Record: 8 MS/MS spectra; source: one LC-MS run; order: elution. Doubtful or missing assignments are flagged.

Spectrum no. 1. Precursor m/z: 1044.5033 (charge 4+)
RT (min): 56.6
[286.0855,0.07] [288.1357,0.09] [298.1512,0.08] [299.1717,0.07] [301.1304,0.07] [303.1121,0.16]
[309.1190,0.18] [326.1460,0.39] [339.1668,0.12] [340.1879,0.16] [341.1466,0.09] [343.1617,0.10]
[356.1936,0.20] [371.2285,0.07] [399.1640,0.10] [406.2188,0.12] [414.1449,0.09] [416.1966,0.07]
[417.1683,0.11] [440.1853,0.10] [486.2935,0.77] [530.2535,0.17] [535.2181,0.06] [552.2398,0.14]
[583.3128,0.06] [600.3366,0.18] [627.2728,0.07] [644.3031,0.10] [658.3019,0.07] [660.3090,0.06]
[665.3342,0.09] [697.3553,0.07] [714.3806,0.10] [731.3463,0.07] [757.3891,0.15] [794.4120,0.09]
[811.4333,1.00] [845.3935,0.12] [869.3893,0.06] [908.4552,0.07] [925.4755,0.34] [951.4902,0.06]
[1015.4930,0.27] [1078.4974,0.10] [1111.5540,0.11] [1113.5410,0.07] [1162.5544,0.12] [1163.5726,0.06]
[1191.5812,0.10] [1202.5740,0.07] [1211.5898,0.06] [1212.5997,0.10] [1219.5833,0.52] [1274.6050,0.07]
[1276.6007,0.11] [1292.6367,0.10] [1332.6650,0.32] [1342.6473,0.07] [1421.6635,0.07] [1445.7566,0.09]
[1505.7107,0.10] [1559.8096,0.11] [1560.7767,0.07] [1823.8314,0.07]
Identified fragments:
486.2935	y4
600.3366	y5
714.3806	y6
811.4333	y7
406.2188	y7(2+)
925.4755	y8
1111.5540	y9
1212.5997	y10
1276.6007	y22(2+)
356.1936	b3
371.2285	y3-18
583.3128	y5-17
697.3553	y6-17
794.4120	y7-17
908.4552	y8-17
339.1668	b3-17
288.1357	int(TW)
299.1717	int(INA)
301.1304	int(WN)
326.1460	int(NPN)
340.1879	int(LEP)
341.1466	int(NPE)
343.1617	int(LDN)
552.2398	int(PNNPE)
Rank 1: LNQC(cam)QLDNINALEPDH(ox)RVESEAGLTETWNPNNPELK (confidence 30%) / anything else (confidence 70%)

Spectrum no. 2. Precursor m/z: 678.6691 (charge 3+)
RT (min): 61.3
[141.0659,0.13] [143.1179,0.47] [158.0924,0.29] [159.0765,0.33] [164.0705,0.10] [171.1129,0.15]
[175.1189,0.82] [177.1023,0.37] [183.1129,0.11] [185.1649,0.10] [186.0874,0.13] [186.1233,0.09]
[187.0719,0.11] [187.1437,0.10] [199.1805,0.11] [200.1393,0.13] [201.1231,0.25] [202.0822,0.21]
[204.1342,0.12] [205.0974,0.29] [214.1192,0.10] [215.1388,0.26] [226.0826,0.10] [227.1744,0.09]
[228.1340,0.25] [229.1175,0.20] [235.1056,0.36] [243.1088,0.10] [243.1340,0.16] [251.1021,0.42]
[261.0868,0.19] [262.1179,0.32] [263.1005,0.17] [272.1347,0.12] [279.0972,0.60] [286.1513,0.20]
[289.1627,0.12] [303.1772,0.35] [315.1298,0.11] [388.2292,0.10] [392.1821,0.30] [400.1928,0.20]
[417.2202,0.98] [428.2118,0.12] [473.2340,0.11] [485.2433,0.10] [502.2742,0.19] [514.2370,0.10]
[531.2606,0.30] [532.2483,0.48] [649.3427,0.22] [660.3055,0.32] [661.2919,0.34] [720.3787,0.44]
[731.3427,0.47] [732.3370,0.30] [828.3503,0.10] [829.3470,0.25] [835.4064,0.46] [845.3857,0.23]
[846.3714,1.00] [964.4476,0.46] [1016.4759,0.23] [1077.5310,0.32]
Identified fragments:
175.1189	y1
303.1772	y2
417.2202	y3
531.2606	y4
660.3055	y5
731.3427	y6
846.3714	y7
1016.4759	y9
159.0765	b2
473.2340	b5
158.0924	y1-17
286.1513	y2-17
400.1928	y3-17
514.2370	y4-17
829.3470	y7-17
141.0659	b2-18
262.1179	int(GFG)
315.1298	int(AEN)
Rank 1: ASSNLDLLGFGIN(deam)AENNQR (confidence 65%) / ASSNLDLLGFGINAEN(deam)NQR (confidence 35%)
The doubt is over which residue is modified.

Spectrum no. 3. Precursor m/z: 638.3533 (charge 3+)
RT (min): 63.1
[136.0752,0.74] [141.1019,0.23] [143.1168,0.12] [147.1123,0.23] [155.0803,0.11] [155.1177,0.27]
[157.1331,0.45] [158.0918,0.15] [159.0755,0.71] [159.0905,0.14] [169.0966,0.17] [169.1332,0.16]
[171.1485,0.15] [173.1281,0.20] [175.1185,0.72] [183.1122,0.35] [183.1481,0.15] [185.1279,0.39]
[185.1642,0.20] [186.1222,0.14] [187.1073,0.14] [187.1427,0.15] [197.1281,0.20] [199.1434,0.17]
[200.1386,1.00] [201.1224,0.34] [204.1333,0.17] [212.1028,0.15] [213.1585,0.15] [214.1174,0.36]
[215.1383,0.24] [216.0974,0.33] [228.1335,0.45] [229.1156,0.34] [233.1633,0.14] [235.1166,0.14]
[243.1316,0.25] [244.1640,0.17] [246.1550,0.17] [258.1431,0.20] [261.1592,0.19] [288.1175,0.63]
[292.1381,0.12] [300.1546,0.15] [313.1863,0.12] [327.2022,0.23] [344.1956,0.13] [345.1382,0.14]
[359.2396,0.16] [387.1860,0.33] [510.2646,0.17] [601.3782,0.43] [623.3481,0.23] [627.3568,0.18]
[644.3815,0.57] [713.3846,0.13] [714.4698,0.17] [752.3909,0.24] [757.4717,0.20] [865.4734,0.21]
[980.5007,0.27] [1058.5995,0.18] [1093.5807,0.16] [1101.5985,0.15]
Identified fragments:
175.1185	y1
246.1550	y2
359.2396	y3
644.3815	y6
757.4717	y7
1101.5985	y10
159.0755	b2
288.1175	b3
387.1860	b4
713.3846	b7
158.0918	y1-17
627.3568	y6-17
228.1335	int(LGG)
300.1546	int(AEV)
313.1863	int(VVN)
327.2022	int(VNI)
345.1382	int(SQE)
Rank 1: SAEVVNIVSQELGGK(carb)IAR (confidence 90%)

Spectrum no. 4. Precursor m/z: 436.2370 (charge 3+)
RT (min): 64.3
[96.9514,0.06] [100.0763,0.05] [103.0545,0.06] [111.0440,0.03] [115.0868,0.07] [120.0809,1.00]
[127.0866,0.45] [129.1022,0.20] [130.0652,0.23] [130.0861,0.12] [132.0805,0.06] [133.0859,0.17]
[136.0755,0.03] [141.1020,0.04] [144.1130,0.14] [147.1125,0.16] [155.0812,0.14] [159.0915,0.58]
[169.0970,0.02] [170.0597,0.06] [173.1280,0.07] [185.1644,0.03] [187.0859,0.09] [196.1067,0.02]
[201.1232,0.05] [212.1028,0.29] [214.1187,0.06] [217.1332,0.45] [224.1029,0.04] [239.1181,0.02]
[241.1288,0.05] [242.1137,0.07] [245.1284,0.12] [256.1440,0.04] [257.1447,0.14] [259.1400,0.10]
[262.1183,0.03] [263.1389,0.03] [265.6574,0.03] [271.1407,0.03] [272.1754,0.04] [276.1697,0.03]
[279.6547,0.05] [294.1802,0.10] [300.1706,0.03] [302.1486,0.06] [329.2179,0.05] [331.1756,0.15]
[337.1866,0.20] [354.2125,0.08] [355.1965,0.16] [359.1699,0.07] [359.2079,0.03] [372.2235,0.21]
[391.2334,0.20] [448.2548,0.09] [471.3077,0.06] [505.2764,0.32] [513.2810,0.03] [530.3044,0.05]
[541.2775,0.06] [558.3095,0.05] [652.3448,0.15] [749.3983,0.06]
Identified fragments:
147.1125	y1
294.1802	y2
391.2334	y3
448.2548	y4
505.2764	y5
652.3448	y6
749.3983	y7
259.1400	b2
372.2235	b3
279.6547	b4(2+)
129.1022	y1-18
130.0861	y1-17
276.1697	y2-18
241.1288	b2-18
242.1137	b2-17
354.2125	b3-18
355.1965	b3-17
541.2775	b4-17
271.1407	b4-17(2+)
144.1130	a1
127.0866	int(GP-28)
155.0812	int(GP)
173.1280	int(SL-28)
201.1232	int(SL)
212.1028	int(GGP)
217.1332	int(PF-28)
245.1284	int(PF)
262.1183	int(FGG)
272.1754	int(LW-28)
300.1706	int(LW)
302.1486	int(PFG)
359.1699	int(PFGG)
120.0809	imm(F)
159.0915	imm(W)
Rank 1: (carb)-KSLWPFGGPFK (confidence 65%) / K(carb)SLWPFGGPFK (confidence 25%)
The doubt is over which residue is modified.

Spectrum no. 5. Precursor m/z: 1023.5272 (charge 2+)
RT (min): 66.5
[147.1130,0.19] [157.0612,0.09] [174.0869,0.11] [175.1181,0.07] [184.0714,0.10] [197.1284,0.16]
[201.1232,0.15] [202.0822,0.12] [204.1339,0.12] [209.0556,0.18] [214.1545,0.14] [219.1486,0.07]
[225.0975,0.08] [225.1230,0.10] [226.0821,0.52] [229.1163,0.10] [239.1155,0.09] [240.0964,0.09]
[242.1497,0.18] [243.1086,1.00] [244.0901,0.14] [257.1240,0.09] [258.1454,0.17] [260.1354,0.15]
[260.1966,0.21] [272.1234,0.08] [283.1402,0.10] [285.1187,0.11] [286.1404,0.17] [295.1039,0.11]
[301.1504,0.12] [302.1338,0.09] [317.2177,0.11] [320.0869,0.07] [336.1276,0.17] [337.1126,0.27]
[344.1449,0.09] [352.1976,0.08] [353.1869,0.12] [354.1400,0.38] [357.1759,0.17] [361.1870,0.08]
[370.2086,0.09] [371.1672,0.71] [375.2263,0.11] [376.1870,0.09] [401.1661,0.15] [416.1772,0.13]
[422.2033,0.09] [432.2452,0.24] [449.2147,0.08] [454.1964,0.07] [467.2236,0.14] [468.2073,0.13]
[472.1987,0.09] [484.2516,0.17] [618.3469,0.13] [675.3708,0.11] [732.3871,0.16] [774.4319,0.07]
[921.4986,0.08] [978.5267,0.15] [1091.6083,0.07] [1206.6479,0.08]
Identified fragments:
147.1130	y1
260.1966	y2
432.2452	y3
618.3469	y5
732.3871	y6
978.5267	y8
1091.6083	y9
243.1086	b2
371.1672	b3
484.2516	b4
225.0975	b2-18
226.0821	b2-17
354.1400	b3-17
467.2236	b4-17
174.0869	int(NS-28)
184.0714	int(NS-18)
201.1232	int(DL-28)
202.0822	int(NS)
214.1545	int(QL-28)
229.1163	int(DL)
242.1497	int(QL)
257.1240	int(QQ)
258.1454	int(D(cam)L-28)
272.1234	int(VD(cam))
283.1402	int(VNS-18)
286.1404	int(D(cam)L)
301.1504	int(VNS)
344.1449	int(DLD)
357.1759	int(LQD)
361.1870	int(FVN)
370.2086	int(QQL)
376.1870	int(DLF)
Rank 1: NQQLQDLDLFVNSVD(cam)LK (confidence 35%) / NQQLQDLDIFVNSVD(cam)IK (confidence 35%) / NQQLQDLDLFVNSVDLK(cam) (confidence 5%) / anything else (confidence 25%)

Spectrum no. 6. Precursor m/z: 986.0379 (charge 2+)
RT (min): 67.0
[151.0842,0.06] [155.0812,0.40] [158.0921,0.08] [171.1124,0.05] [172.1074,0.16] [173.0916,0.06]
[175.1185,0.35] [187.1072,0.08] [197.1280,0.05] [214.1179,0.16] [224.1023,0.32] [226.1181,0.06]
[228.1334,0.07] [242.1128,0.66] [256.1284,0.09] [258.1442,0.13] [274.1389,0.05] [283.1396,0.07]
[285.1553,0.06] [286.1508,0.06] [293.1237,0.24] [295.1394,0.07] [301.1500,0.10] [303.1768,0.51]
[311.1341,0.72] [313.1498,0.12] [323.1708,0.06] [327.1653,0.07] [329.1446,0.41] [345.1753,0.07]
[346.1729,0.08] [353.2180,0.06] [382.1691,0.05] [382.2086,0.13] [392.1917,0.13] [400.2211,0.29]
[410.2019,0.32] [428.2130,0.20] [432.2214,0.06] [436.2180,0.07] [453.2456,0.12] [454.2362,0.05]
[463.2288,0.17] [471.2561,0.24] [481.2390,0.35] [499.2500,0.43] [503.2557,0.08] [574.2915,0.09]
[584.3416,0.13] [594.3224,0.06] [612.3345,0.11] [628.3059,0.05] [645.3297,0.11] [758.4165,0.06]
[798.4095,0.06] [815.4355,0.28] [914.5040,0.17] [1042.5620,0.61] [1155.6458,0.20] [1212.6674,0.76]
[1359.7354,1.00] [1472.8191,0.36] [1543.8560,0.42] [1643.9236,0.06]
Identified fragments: none made
Rank 1: unknown

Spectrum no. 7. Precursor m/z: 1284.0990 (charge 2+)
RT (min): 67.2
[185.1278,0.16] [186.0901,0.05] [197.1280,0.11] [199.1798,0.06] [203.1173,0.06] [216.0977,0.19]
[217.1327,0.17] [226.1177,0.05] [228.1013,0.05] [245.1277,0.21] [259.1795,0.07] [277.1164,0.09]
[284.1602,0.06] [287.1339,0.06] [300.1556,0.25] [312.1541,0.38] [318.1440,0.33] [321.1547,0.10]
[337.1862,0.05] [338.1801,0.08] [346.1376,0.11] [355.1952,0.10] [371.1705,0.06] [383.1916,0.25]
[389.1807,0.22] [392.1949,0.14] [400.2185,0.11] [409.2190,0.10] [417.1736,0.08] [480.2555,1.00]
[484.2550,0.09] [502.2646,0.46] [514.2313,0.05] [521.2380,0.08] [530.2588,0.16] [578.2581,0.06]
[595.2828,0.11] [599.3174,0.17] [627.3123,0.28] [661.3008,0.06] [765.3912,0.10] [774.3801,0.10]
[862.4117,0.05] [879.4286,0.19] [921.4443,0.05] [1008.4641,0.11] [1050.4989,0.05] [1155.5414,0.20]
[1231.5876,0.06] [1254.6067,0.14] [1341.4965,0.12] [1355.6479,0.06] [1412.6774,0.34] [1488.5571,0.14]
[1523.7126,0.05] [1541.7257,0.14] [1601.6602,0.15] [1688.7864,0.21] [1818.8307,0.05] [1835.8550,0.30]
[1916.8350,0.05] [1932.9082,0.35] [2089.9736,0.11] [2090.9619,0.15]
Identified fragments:
338.1801	y2
409.2190	y3
480.2555	y4
595.2828	y5
765.3912	y7
879.4286	y8
1008.4641	y9
1155.5414	y10
1254.6067	y11
1355.6479	y12
1541.7257	y14
1835.8550	y16
1932.9082	y17
185.1278	b2
300.1556	b3
321.1547	y2-17
392.1949	y3-17
578.2581	y5-17
862.4117	y8-17
1523.7126	y14-18
1818.8307	y16-17
217.1327	int(FP-28)
245.1277	int(FP)
277.1164	int(FE)
521.2380	int(PFFE)
Rank 1: IADM(cam)FPFFEGTVFENGIDAAYR (confidence 70%) / anything else (confidence 30%)

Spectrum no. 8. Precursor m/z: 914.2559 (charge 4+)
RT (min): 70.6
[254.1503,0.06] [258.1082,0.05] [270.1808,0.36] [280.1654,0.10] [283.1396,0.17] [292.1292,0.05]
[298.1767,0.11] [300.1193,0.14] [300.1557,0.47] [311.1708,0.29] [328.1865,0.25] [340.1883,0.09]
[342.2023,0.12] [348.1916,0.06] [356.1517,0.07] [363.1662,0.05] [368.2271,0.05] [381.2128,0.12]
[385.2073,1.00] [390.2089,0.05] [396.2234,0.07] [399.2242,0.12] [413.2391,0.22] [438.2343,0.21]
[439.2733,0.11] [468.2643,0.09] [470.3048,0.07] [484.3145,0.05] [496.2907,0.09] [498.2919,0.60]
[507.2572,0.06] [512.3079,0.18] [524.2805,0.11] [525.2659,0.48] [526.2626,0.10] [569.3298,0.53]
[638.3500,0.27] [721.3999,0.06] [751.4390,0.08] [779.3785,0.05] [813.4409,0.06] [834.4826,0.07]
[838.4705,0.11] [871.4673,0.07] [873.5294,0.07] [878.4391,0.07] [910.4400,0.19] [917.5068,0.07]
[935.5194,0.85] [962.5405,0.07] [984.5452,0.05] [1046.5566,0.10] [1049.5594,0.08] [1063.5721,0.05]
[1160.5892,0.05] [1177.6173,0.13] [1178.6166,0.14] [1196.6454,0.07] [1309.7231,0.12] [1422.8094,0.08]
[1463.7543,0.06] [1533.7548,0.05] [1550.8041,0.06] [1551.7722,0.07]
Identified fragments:
381.2128	y3
438.2343	y4
525.2659	y5
638.3500	y6
751.4390	y7
838.4705	y8
935.5194	y9
468.2643	y9(2+)
1063.5721	y10
1177.6173	y11
1463.7543	y14
270.1808	b2
385.2073	b3
498.2919	b4
569.3298	b5
507.2572	y5-18
917.5068	y9-18
1046.5566	y10-17
1160.5892	y11-17
1533.7548	y15-17
280.1654	int(PSL-18)
283.1396	int(PGQ)
292.1292	int(SGF)
298.1767	int(PSL)
300.1557	int(DLA)
311.1708	int(PVN)
342.2023	int(LDL)
348.1916	int(SFL)
363.1662	int(QSF)
396.2234	int(PGQL)
413.2391	int(LDLA)
524.2805	int(PGQLQ)
1178.6166	y11 iso1
Rank 1: (cam)-VLDLAIPVNKPGQLQSFLLSGTQNQPSLLSGFSK (confidence 40%) / anything else (confidence 60%)

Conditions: Peptides were generated by digestion with trypsin. The spectra were recorded with HCD fragmentation.